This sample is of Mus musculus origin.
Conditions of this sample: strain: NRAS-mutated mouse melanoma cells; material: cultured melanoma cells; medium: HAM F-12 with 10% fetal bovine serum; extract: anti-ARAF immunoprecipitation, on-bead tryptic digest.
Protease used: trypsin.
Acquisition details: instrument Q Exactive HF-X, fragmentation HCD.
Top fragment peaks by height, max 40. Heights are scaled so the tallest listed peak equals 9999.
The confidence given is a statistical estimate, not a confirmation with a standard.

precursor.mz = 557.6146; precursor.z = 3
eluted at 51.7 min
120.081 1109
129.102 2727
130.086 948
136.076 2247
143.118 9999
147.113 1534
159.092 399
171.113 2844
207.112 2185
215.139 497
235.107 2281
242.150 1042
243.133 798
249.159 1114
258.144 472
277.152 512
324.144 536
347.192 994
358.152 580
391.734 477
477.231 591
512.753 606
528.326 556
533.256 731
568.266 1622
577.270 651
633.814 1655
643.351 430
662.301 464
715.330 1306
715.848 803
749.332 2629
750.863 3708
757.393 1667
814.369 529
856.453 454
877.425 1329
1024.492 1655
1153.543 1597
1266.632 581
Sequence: GIAYIEFKSEADAEK 99%
Mods: none
Chemical formula: C75H115N17O26
Bond coverage: 11 of 14
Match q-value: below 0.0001
Neutral mass: 1669.822 Da
Peak identities:
120.081 1109 = imm. F
129.102 2727 = y1-H2O
130.086 948 = y1-NH3
136.076 2247 = imm. Y
143.118 9999 = a2
147.113 1534 = y1
159.092 399 = unknown
171.113 2844 = b2
207.112 2185 = int AY-CO
215.139 497 = int IE-CO
235.107 2281 = int AY
242.150 1042 = b3
243.133 798 = int IE
249.159 1114 = unknown
258.144 472 = y2-H2O
277.152 512 = unknown
324.144 536 = unknown
347.192 994 = y3
358.152 580 = unknown
391.734 477 = unknown
477.231 591 = y12+++
512.753 606 = y9++
528.326 556 = unknown
533.256 731 = y5
568.266 1622 = y10-H2O++
577.270 651 = y10++
633.814 1655 = y11++
643.351 430 = unknown
662.301 464 = y6
715.330 1306 = unknown
715.848 803 = unknown
749.332 2629 = y7
750.863 3708 = y13++
757.393 1667 = unknown
814.369 529 = unknown
856.453 454 = unknown
877.425 1329 = y8
1024.492 1655 = y9
1153.543 1597 = y10
1266.632 581 = unknown